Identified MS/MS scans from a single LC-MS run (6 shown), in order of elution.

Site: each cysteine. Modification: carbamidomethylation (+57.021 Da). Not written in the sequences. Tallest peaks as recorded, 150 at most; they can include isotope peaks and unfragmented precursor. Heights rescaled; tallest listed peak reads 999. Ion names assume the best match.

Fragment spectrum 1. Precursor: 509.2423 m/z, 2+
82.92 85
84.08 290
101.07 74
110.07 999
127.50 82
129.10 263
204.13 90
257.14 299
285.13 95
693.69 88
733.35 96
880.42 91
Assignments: 204.13 y2 +GK, 733.35 y7, 880.42 y8 +F, 285.13 b2 +HF, 129.10 y1-H2O, 257.14 a2, 84.08 K-NH3 immonium, 101.07 Q immonium, 110.07 H immonium
Peptide call: HFGSQEQGK, highly likely
Monoisotopic mass: 1016.4676 Da
Bond coverage: 3 of 8
Taxon: Myxococcus xanthus
Stretches of unproven order: G3-Q7, G8-K9

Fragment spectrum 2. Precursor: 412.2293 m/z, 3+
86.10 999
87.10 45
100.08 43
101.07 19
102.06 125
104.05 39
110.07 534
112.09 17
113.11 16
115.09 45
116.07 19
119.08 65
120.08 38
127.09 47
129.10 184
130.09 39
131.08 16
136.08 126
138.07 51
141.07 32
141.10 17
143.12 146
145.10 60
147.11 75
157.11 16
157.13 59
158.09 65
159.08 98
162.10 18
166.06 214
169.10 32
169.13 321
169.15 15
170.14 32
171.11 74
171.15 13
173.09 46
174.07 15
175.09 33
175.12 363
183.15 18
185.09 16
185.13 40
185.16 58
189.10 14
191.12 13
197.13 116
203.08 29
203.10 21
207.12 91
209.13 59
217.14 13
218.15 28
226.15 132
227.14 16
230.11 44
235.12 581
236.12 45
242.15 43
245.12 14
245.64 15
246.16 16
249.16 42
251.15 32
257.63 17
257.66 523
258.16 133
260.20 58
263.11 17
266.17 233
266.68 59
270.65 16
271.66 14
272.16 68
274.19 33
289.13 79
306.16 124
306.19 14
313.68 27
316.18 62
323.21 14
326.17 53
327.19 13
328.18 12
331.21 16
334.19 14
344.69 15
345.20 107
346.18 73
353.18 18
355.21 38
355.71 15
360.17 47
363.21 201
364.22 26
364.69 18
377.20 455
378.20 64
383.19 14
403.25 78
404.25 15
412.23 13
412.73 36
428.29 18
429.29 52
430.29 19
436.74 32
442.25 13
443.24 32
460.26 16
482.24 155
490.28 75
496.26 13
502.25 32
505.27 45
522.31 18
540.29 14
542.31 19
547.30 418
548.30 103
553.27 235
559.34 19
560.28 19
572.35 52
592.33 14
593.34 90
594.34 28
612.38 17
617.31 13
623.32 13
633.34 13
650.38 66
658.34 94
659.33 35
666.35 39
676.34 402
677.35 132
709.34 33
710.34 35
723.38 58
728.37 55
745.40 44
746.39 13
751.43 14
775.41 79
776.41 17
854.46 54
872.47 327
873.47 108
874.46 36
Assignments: 175.12 y1 +R, 306.16 y2 +M, 377.20 y3 +A, 189.10 y3^2, 490.28 y4 +L, 245.64 y4^2, 547.30 y5 +G, 676.34 y6 +E, 775.41 y7 +V, 872.47 y8 +P, 436.74 y8^2, 505.27 y9^2 +H, 226.15 b2 +KP, 363.21 b3 +H, 460.26 b4 +P, 559.34 b5 +V, 344.69 b6^2 +E, 745.40 b7 +G, 157.11 y1-H2O, 158.09 y1-NH3, 289.13 y2-NH3, 360.17 y3-NH3, 658.34 y6-H2O, 854.46 y8-H2O, 496.26 y9-H2O^2, 209.13 b2-NH3, 345.20 b3-H2O, 346.18 b3-NH3, 442.25 b4-H2O, 443.24 b4-NH3, 542.31 b5-NH3, 271.66 b5-NH3^2, 728.37 b7-NH3, 364.69 b7-NH3^2, 412.23 parent^3, 143.12 int GL-CO, 157.13 int LA-CO, 169.13 int PV-CO, 171.11 int GL, 175.09 int AM-CO, 185.13 int LA, 197.13 int PV, 203.08 int AM, 207.12 int PH-CO, 235.12 int PH, 242.15 int GLA, 326.17 int PVE, 334.19 int HPV, 383.19 int PVEG, 560.28 int PHPVE, 617.31 int PHPVEG, 86.10 L/I immonium, 102.06 E immonium, 104.05 M immonium, 110.07 H immonium, 112.09 R-NH3 immonium, 87.10 L/I immonium M+1, 170.14 int PV-CO M+1, 236.12 int PH M+1, 364.22 b3 M+1, 378.20 y3 M+1, 548.30 y5 M+1, 659.33 y6-H2O M+1, 677.35 y6 M+1, 776.41 y7 M+1, 873.47 y8 M+1, 874.46 y8 M+2
Peptide call: KPHPVEGLAMR, almost certain
Monoisotopic mass: 1233.6652 Da
Bond coverage: 9 of 10
Taxon: Myxococcus xanthus
Stretches of unproven order: K1-P2
Further peaks fit a co-eluting peptide: TGLAGYSR (2+), giving 159.08 b2, 272.16 b3, 482.24 y4, 553.27 y5, 666.35 y6, 723.38 y7

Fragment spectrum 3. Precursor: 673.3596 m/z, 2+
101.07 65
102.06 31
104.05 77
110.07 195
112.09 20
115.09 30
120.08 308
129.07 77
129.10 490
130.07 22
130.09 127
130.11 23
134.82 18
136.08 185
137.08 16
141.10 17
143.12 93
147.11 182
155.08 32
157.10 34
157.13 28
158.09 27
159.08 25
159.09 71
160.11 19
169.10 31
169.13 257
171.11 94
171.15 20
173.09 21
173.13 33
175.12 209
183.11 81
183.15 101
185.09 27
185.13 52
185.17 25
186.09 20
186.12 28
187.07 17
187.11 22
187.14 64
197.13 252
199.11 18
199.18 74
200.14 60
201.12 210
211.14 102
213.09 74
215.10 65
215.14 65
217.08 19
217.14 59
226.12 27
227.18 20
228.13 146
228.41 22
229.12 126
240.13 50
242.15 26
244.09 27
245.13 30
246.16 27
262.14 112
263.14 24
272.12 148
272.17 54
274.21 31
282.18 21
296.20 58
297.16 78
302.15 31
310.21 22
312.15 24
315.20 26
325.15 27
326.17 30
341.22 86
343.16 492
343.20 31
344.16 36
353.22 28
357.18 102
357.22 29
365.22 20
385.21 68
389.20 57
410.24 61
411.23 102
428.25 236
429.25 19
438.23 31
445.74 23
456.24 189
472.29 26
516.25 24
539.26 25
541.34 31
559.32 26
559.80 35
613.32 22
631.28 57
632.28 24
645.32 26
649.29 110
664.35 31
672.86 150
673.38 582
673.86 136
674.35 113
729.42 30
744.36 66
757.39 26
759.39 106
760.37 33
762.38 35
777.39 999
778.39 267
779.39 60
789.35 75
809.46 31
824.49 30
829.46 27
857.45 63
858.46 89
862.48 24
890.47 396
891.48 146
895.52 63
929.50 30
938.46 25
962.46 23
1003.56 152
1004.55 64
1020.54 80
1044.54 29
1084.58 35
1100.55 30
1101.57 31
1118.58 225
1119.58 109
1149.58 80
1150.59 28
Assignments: 147.11 y1 +K, 262.14 y2 +D, 777.39 y6, 389.20 y6^2, 890.47 y7 +L, 445.74 y7^2, 1003.56 y8 +I, 1118.58 y9 +D, 559.80 y9^2, 129.07 b2 +AG, 228.13 b3 +V, 343.16 b4 +D, 456.24 b5 +I, 1084.58 b10, 129.10 y1-H2O, 130.09 y1-NH3, 325.15 b4-H2O, 438.23 b5-H2O, 101.07 a2, 200.14 a3, 428.25 a5, 664.35 parent-H2O^2, 157.10 int GV, 183.15 int LP-CO, 187.11 int VD-CO, 199.18 int IL-CO, 201.12 int DI-CO, 211.14 int LP, 215.10 int VD, 227.18 int IL, 229.12 int DI, 272.12 int GVD, 385.21 int GVDI, 631.28 int PFRDD, 112.09 R-NH3 immonium, 120.08 F immonium, 130.11 y1-H2O M+1, 263.14 y2 M+1, 344.16 b4 M+1, 429.25 a5 M+1, 632.28 int PFRDD M+1, 778.39 y6 M+1, 779.39 y6 M+2, 891.48 y7 M+1, 1004.55 y8 M+1, 1119.58 y9 M+1
Peptide call: AGVDILPFRDDK, almost certain
Monoisotopic mass: 1344.7038 Da
Bond coverage: 7 of 11
Taxon: Myxococcus xanthus
Stretches of unproven order: A1-G2, P7-D10

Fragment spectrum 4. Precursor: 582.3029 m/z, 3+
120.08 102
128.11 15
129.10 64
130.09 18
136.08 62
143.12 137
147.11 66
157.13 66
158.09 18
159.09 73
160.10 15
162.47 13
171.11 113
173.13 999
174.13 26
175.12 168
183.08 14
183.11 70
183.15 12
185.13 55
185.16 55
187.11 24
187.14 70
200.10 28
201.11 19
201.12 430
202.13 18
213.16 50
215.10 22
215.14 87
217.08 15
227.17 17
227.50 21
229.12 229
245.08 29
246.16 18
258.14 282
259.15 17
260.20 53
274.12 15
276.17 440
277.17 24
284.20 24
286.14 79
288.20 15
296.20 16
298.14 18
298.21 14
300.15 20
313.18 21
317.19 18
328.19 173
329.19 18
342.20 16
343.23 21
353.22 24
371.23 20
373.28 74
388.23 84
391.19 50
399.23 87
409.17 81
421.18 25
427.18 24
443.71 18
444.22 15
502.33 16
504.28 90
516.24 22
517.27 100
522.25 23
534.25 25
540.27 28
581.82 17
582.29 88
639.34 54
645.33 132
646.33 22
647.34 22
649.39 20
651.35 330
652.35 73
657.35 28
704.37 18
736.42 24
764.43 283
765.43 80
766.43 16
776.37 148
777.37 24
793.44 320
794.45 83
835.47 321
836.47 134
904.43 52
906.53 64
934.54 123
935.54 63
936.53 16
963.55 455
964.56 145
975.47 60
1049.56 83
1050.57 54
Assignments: 175.12 y1 +R, 246.16 y2 +A, 317.19 y3 +A, 388.23 y4 +A, 517.27 y5 +E, 645.33 y6 +Q, 776.37 y7 +M, 904.43 y8 +Q, 975.47 y9 +A, 245.08 b2 +ED, 657.35 b6, 158.09 y1-NH3, 443.71 y8-H2O^2, 427.18 b4-H2O, 540.27 b5-H2O, 639.34 b6-H2O, 217.08 a2, 444.22 y8-H2O^2 M+1, 646.33 y6 M+1, 777.37 y7 M+1
Peptide call: EDVTLVLAQMQEAAAR, highly likely
Monoisotopic mass: 1743.8825 Da
Bond coverage: 11 of 15
Taxon: Myxococcus xanthus
Stretches of unproven order: E1-D2, V3-V6

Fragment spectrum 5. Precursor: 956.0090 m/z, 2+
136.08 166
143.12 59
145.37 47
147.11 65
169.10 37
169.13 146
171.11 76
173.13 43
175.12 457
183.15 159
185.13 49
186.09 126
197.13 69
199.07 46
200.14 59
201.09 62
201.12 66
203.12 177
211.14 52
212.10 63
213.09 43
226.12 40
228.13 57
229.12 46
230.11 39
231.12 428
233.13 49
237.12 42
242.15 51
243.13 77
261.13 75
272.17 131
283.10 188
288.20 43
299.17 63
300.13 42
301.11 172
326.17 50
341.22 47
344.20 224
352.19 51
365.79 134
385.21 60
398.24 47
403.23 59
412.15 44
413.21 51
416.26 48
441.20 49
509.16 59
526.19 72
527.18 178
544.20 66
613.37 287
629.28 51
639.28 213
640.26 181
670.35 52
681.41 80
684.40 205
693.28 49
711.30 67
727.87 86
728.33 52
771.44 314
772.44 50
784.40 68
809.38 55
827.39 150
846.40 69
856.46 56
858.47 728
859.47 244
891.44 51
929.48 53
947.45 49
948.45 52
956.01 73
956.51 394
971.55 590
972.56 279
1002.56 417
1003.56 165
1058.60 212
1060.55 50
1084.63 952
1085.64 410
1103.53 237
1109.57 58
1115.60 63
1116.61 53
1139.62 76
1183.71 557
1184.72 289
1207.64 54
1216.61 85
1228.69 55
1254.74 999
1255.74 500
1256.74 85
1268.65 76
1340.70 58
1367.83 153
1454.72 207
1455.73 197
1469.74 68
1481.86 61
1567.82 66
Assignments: 175.12 y1 +R, 403.23 y3 +LD, 613.37 y5 +PI, 684.40 y6 +A, 771.44 y7 +S, 858.47 y8 +S, 971.55 y9 +L, 1084.63 y10 +L, 1183.71 y11 +V, 1254.74 y12 +A, 1367.83 y13 +I, 1481.86 y14 +N, 544.20 b5, 728.33 b7 +IA, 827.39 b8 +V, 412.15 b4-H2O, 526.19 b5-H2O, 527.18 b5-NH3, 639.28 b6-H2O, 640.26 b6-NH3, 711.30 b7-NH3, 809.38 b8-H2O, 143.12 int AV-CO, 169.10 int AP, 171.11 int AV, 173.13 int LS-CO, 183.15 int PI-CO, 185.13 int IA, 186.09 int GQ, 200.14 int NI-CO, 201.12 int LS, 211.14 int PI, 228.13 int NI, 229.12 int LD, 299.17 int NIA, 300.13 int GQN, 301.11 int DGQ, 398.24 int NIAV, 413.21 int GQNI, 772.44 y7 M+1, 859.47 y8 M+1, 972.56 y9 M+1, 1085.64 y10 M+1, 1184.72 y11 M+1, 1255.74 y12 M+1, 1256.74 y12 M+2
Peptide call: EDGQNIAVLLSSAPILDR, almost certain
Monoisotopic mass: 1910.0109 Da
Bond coverage: 12 of 17
Taxon: Myxococcus xanthus
Stretches of unproven order: E1-Q4, P14-I15, L16-D17

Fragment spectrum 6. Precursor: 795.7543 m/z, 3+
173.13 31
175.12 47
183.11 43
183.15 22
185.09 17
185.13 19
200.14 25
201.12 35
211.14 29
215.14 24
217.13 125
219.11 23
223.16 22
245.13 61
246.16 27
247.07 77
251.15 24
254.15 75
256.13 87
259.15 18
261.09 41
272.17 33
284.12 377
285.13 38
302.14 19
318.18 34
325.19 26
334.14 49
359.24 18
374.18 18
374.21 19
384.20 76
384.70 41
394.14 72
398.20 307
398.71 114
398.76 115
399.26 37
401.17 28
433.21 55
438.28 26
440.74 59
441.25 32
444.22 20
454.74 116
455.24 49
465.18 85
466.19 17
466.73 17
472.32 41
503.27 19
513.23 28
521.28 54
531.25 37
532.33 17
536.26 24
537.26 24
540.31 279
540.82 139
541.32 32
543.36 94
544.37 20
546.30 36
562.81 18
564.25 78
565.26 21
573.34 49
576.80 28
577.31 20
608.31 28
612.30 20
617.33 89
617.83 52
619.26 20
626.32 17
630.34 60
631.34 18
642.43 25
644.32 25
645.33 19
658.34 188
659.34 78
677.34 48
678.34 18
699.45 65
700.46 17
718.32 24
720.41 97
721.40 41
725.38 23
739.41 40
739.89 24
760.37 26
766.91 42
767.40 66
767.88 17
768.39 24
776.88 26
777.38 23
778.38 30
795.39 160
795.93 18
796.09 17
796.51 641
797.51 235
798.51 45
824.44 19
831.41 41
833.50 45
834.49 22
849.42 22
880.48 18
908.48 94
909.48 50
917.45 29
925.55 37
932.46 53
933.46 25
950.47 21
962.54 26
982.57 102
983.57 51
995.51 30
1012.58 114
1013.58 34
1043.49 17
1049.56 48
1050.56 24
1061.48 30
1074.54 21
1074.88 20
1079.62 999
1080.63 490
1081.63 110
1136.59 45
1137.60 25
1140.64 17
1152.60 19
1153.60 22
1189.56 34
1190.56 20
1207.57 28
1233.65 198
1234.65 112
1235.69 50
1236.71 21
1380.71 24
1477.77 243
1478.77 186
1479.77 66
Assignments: 175.12 y1 +R, 246.16 y2 +A, 359.24 y3 +I, 472.32 y4 +L, 543.36 y5 +A, 642.43 y6 +V, 699.45 y7 +G, 398.76 y8^2 +P, 925.55 y9 +E, 982.57 y10 +G, 1079.62 y11 +P, 540.31 y11^2, 247.07 b2 +MD, 394.14 b3 +F, 465.18 b4 +A, 564.25 b5 +V, 677.34 b6 +L, 778.38 b7 +T, 849.42 b8 +A, 950.47 b9 +T, 1207.57 b12 +EAG, 760.37 b7-H2O, 831.41 b8-H2O, 932.46 b9-H2O, 1189.56 b12-H2O, 536.26 a5, 254.15 int GVP, 284.12 int PGE, 318.18 int FAV, 325.19 int AGVP, 334.14 int DFA, 433.21 int DFAV, 285.13 int PGE M+1, 399.26 y8^2 M+1, 466.19 b4 M+1, 540.82 y11^2 M+1, 541.32 y11^2 M+2, 544.37 y5 M+1, 565.26 b5 M+1, 678.34 b6 M+1, 700.46 y7 M+1, 933.46 b9-H2O M+1, 983.57 y10 M+1, 1080.63 y11 M+1, 1081.63 y11 M+2, 1190.56 b12-H2O M+1
Peptide call: MDFAVLTATEAGVPGEPGVALIAR, almost certain
Monoisotopic mass: 2384.2410 Da
Bond coverage: 20 of 23
Taxon: Myxococcus xanthus
Stretches of unproven order: M1-D2, E10-G12

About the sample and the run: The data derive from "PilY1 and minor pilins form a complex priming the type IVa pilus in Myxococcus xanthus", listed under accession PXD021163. The sample originates from Myxococcus xanthus DK 1622. Recorded for this sample: strain: DK1622 derivative. Digest: trypsin. Note that the instrument was Q Exactive.